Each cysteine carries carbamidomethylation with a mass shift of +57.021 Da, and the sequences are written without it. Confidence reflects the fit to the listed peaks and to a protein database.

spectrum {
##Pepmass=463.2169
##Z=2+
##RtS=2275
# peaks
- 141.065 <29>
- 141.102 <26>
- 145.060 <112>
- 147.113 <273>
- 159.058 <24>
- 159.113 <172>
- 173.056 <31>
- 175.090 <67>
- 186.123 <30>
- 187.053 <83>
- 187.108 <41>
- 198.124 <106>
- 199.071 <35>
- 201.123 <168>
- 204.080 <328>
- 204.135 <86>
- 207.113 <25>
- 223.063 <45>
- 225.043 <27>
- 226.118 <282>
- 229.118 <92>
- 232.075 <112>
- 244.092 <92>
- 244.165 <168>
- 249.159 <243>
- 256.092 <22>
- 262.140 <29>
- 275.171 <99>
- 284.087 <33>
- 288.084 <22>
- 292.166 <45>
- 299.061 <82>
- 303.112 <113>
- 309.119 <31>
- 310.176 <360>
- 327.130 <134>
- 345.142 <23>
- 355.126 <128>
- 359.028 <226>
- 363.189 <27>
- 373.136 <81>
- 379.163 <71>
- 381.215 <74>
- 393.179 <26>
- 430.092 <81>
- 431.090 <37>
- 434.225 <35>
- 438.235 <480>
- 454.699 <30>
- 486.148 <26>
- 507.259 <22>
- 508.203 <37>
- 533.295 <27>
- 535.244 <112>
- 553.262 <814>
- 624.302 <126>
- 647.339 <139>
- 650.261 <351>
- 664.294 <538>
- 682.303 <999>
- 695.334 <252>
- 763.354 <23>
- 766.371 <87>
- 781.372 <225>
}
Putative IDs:
- YINGDTDK	90%
Modifications: none; Formula: C39H60N10O16; Mass error: +0.4 ppm
What each peak is:
147.113 → y(1) +K
262.140 → y(2) +D
363.189 → y(3) +T
664.294 → b(6)
249.159 → a(2)
454.699 → p-NH3++

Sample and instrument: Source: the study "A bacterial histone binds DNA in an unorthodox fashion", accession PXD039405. Conditions of this sample: organism: Bdellovibrio bacteriovorus; material: cells; extract: whole cell extract; method: Q Exactive, HCD, 120 min gradient. For digestion, trypsin was used. Fragmented by HCD.